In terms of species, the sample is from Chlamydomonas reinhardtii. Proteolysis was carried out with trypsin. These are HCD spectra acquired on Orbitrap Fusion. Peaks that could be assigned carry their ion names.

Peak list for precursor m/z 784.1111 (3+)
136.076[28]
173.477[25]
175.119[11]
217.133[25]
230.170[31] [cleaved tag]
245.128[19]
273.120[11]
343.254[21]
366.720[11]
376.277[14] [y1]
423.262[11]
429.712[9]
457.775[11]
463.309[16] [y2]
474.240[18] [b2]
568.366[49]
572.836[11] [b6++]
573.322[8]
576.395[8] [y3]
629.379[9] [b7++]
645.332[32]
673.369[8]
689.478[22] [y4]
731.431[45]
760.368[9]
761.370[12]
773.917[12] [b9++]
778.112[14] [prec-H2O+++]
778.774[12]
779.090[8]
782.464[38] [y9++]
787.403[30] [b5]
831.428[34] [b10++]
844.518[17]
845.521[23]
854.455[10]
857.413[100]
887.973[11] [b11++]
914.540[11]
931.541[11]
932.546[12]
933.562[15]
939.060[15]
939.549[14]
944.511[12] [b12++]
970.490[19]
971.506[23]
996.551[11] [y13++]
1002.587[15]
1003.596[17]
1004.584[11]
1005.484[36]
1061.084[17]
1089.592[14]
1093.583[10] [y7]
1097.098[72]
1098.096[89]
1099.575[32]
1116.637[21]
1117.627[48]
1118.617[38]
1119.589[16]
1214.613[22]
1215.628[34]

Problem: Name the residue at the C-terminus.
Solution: K (lysine).

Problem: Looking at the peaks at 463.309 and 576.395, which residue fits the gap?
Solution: gap=113.086; residue=leucine or isoleucine (L/I); residue mass=113.084

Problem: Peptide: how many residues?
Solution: Length: 14 residues.

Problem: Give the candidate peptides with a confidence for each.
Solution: [+229.1629]-EDVVDK[+229.1629]IC[+57.0215]EDLLSK[+229.1629]
Estimated confidence: firm, 99%
Competing matches: n/a

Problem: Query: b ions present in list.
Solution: b2, b5, b6, b7, b9, b10, b11 and b12.

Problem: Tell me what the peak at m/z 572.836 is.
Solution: m/z 572.836 = b6++; the first 6 residues (EDVVDK), charge 2+.

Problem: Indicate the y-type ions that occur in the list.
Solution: y1, y2, y3, y4, y7, y9 and y13.